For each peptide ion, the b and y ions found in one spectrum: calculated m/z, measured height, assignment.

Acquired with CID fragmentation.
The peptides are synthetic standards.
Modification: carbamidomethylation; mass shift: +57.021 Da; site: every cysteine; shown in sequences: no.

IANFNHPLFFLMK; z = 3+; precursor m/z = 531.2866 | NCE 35
185.128[5%][b2]  399.733[1%][y6^2+]  446.240[2%][b4]
448.259[6%][y7^2+]  573.810[5%][y9^2+]  647.344[10%][y10^2+]
685.374[3%][y5]  697.342[3%][b6]  704.366[100%][y11^2+]
739.884[44%][y12^2+]  798.458[5%][y6]  895.511[2%][y7]

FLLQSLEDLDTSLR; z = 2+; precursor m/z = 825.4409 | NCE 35
261.160[12%][b2]  288.203[3%][y2]  374.244[9%][b3]
375.235[15%][y3]  474.735[1%][y8^2+]  476.283[33%][y4]
502.302[12%][b4]  574.793[8%][y10^2+]  589.334[10%][b5]
591.310[51%][y5]  638.823[11%][y11^2+]  695.365[32%][y12^2+]
702.419[18%][b6]  704.394[28%][y6]  751.907[3%][y13^2+]
819.421[33%][y7]  831.461[1%][b7]  946.488[13%][b8]
948.463[100%][y8]  1059.572[17%][b9]  1061.547[39%][y9]
1148.579[85%][y10]  1174.599[17%][b10]  1275.647[9%][b11]
1276.638[28%][y11]  1362.679[3%][b12]  1389.722[13%][y12]
1475.763[3%][b13]

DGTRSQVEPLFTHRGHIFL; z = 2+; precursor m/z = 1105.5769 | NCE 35
873.406[14%][b8]  879.495[4%][y7]  966.495[2%][b17^2+]
969.029[2%][y16^2+]  980.542[2%][y8]  1019.553[2%][y17^2+]
1040.030[22%][b18^2+]  1048.063[100%][y18^2+]  1083.543[8%][b10]
1337.748[24%][y11]

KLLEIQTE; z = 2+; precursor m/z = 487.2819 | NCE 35
148.060[14%][y1]  242.186[14%][b2]  249.108[71%][y2]
355.270[29%][b3]  377.167[57%][y3]  413.755[19%][b7^2+]
597.397[86%][b5]  619.293[24%][y5]  725.456[100%][b6]
732.377[10%][y6]  826.503[43%][b7]

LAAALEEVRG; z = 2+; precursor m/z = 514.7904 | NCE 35
185.128[14%][b2]  232.140[10%][y2]  256.166[19%][b3]
327.203[38%][b4]  331.209[13%][y3]  351.693[5%][y6^2+]
387.211[2%][y7^2+]  422.730[25%][y8^2+]  440.287[100%][b5]
458.248[8%][y9^2+]  460.251[21%][y4]  477.274[62%][b9^2+]
569.329[12%][b6]  589.294[63%][y5]  698.372[28%][b7]
702.378[43%][y6]  773.415[22%][y7]  797.440[8%][b8]
844.452[39%][y8]  915.489[6%][y9]

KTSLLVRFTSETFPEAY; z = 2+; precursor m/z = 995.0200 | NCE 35
479.214[53%][y4]  543.350[2%][b5]  626.282[11%][y5]
642.419[4%][b6]  682.383[2%][b12^2+]  727.330[7%][y6]
755.917[13%][b13^2+]  780.391[5%][y13^2+]  798.520[7%][b7]
804.443[8%][b14^2+]  856.372[2%][y7]  868.965[42%][b15^2+]
904.483[100%][b16^2+]  943.404[6%][y8]  945.588[5%][b8]
1046.636[13%][b9]  1133.668[4%][b10]  1191.520[2%][y10]
1262.710[23%][b11]  1347.622[9%][y11]  1363.758[15%][b12]
1446.690[5%][y12]  1510.826[100%][b13]  1559.774[2%][y13]
1759.890[3%][y15]  1860.938[2%][y16]

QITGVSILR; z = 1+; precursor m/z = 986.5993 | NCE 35
288.203[9%][y2]  343.198[16%][b3]  400.219[20%][b4]
401.287[16%][y3]  488.319[44%][y4]  499.287[64%][b5]
586.320[17%][b6]  587.388[8%][y5]  644.409[100%][y6]
699.404[36%][b7]  745.457[69%][y7]  812.488[67%][b8]
858.541[34%][y8]

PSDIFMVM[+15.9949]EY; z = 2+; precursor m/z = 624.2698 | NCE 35
182.081[6%][y1]  185.092[2%][b2]  300.119[5%][b3]
311.124[6%][y2]  413.203[20%][b4]  458.159[91%][y3]
557.228[94%][y4]  560.271[42%][b5]  688.268[39%][y5]
691.312[100%][b6]  790.380[90%][b7]  835.336[26%][y6]
937.416[13%][b8]  948.421[2%][y7]  1066.458[20%][b9]

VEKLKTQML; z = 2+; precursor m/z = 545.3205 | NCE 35
229.118[16%][b2]  263.142[14%][y2]  310.675[1%][y5^2+]
350.224[1%][b6^2+]  357.213[10%][b3]  391.201[3%][y3]
414.253[40%][b7^2+]  431.265[74%][y7^2+]  470.297[100%][b4]
479.773[92%][b8^2+]  492.249[10%][y4]  495.786[23%][y8^2+]
598.392[9%][b5]  620.344[26%][y5]  699.440[3%][b6]
733.428[42%][y6]  827.499[23%][b7]  861.523[38%][y7]
958.539[5%][b8]  990.565[2%][y8]

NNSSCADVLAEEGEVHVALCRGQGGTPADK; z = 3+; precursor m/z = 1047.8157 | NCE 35
403.157[2%][b4]  430.230[4%][y4]  573.770[2%][y11^2+]
588.299[2%][y6]  630.312[6%][y12^2+]  634.225[2%][b6]
645.320[4%][y7]  665.830[12%][y13^2+]  715.364[8%][y14^2+]
749.252[8%][b7]  773.379[4%][y8]  783.894[16%][y15^2+]
830.400[10%][y9]  833.428[18%][y16^2+]  848.320[8%][b8]
856.863[8%][b16^2+]  897.949[8%][y17^2+]  906.397[6%][b17^2+]
926.460[37%][y18^2+]  941.915[10%][b18^2+]  961.404[12%][b9]
986.501[12%][y10]  990.981[39%][y19^2+]  998.457[6%][b19^2+]
1032.442[14%][b10]  1055.503[6%][y20^2+]  1078.473[2%][b20^2+]
1091.021[82%][y21^2+]  1146.532[6%][y11]  1147.563[100%][y22^2+]
1156.523[6%][b21^2+]  1161.484[6%][b11]  1185.034[6%][b22^2+]
1197.098[45%][y23^2+]  1249.063[16%][b23^2+]  1254.611[35%][y24^2+]
1259.616[2%][y12]  1290.527[41%][b12]  1330.653[8%][y13]
1347.548[6%][b13]  1356.609[16%][b26^2+]  1370.145[41%][y26^2+]
1405.135[8%][b27^2+]  1413.661[61%][y27^2+]  1429.722[4%][y14]
1440.654[4%][b28^2+]  1457.177[47%][y28^2+]  1476.591[2%][b14]
1498.167[14%][b29^2+]  1514.198[4%][y29^2+]  1811.786[2%][b17]

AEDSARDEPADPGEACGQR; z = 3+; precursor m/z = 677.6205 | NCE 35
201.087[2%][b2]  260.618[2%][y4^2+]  303.178[1%][y2]
316.114[1%][b3]  360.199[2%][y3]  360.658[2%][y6^2+]
437.695[100%][y8^2+]  474.183[4%][b5]  486.207[4%][b9^2+]
495.209[28%][y9^2+]  520.230[17%][y4]  521.725[7%][b10^2+]
530.727[4%][y10^2+]  579.254[84%][y11^2+]  591.267[18%][y5]
627.765[2%][b12^2+]  630.284[4%][b6]  643.775[7%][y12^2+]
656.276[23%][b13^2+]  701.289[4%][y13^2+]  720.309[13%][y6]
745.311[4%][b7]  756.316[16%][b15^2+]  777.331[11%][y7]
779.339[2%][y14^2+]  814.858[5%][y15^2+]  836.331[8%][b16^2+]
858.374[10%][y16^2+]  864.842[5%][b17^2+]  874.384[52%][y8]
915.887[17%][y17^2+]  928.871[4%][b18^2+]  980.409[2%][y18^2+]
989.411[6%][y9]  1042.444[12%][b10]  1060.448[2%][y10]
1157.471[46%][b11]

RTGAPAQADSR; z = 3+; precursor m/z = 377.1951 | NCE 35
129.582[3%][b2^2+]  175.119[2%][y1]  224.611[2%][y4^2+]
242.137[26%][b5^2+]  262.151[31%][y2]  277.656[28%][b6^2+]
288.640[34%][y5^2+]  315.178[3%][b3]  341.685[100%][b7^2+]
372.685[5%][y7^2+]  377.178[2%][y3]  386.215[23%][b4]
434.717[5%][b9^2+]  448.215[65%][y4]  478.233[2%][b10^2+]
483.267[3%][b5]  554.305[27%][b6]  576.274[14%][y5]
647.311[2%][y6]  682.363[3%][b7]

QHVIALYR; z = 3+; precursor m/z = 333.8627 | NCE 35
169.595[2%][y2^2+]  175.119[8%][y1]  183.100[2%][b3^2+]
226.137[11%][y3^2+]  239.642[4%][b4^2+]  261.655[53%][y4^2+]
266.125[5%][b2]  275.161[17%][b5^2+]  318.197[22%][y5^2+]
338.182[16%][y2]  365.193[30%][b3]  413.235[1%][b7^2+]
436.261[15%][y7^2+]  451.266[100%][y3]  478.277[7%][b4]
522.303[30%][y4]  549.314[9%][b5]  635.388[6%][y5]

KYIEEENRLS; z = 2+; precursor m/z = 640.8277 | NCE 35
292.166[12%][b2]  375.235[5%][y3]  405.250[13%][b3]
489.278[37%][y4]  531.764[57%][b8^2+]  534.292[8%][b4]
576.780[2%][y9^2+]  588.306[57%][b9^2+]  618.321[29%][y5]
663.335[9%][b5]  747.363[65%][y6]  792.377[14%][b6]
876.406[94%][y7]  906.420[3%][b7]  989.490[100%][y8]
1062.521[2%][b8]  1152.553[93%][y9]